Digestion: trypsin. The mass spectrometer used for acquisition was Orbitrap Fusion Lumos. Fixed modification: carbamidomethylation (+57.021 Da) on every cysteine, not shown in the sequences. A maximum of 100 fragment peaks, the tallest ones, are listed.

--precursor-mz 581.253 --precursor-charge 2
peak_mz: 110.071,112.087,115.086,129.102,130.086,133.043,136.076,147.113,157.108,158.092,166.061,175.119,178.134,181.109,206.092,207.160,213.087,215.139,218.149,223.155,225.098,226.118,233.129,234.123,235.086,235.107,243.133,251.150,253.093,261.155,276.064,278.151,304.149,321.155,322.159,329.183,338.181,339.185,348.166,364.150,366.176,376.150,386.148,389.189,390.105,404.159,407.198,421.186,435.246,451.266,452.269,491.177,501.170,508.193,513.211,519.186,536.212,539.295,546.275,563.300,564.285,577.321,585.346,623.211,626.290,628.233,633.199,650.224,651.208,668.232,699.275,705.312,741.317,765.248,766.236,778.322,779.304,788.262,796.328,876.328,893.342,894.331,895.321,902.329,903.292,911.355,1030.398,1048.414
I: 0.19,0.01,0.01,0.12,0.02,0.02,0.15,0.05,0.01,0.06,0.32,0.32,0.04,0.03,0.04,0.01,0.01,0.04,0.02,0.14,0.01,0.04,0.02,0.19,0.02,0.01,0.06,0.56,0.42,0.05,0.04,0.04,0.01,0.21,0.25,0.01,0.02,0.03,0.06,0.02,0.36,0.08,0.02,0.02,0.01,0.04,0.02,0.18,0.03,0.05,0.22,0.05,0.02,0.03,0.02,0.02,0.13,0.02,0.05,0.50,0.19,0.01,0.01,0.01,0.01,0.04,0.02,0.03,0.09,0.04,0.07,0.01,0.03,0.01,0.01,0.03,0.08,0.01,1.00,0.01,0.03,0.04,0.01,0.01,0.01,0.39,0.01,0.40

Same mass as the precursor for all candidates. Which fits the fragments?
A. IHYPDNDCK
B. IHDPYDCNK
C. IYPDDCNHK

B, which is IHDPYDCNK. Matched b and y ions per candidate: 7 for A, 12 for B and 3 for C.

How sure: confident
Marked peaks: 147.113 = y1+ | 261.155 = y2+ | 421.186 = y3+ | 536.212 = y4+ | 699.275 = y5+ | 796.328 = y6+ | 911.355 = y7+ | 1048.414 = y8+ | 251.150 = b2+ | 366.176 = b3+ | 626.290 = b5+ | 741.317 = b6+ | 129.102 = y1-H2O+ | 130.086 = y1-NH3+ | 404.159 = y3-NH3+ | 519.186 = y4-NH3+ | 778.322 = y6-H2O+ | 779.304 = y6-NH3+ | 893.342 = y7-H2O+ | 894.331 = y7-NH3+ | 1030.398 = y8-H2O+ | 348.166 = b3-H2O+ | 223.155 = a2+ | 338.181 = a3+ | 213.087 = int. DP | 225.098 = int. HD-CO | 253.093 = int. HD | 276.064 = int. DC | 376.150 = int. DPY | 390.105 = int. DCN | 491.177 = int. DPYD | 513.211 = int. HDPY | 650.224 = int. PYDCN | 110.071 = immonium H | 133.043 = immonium C(cam) | 136.076 = immonium Y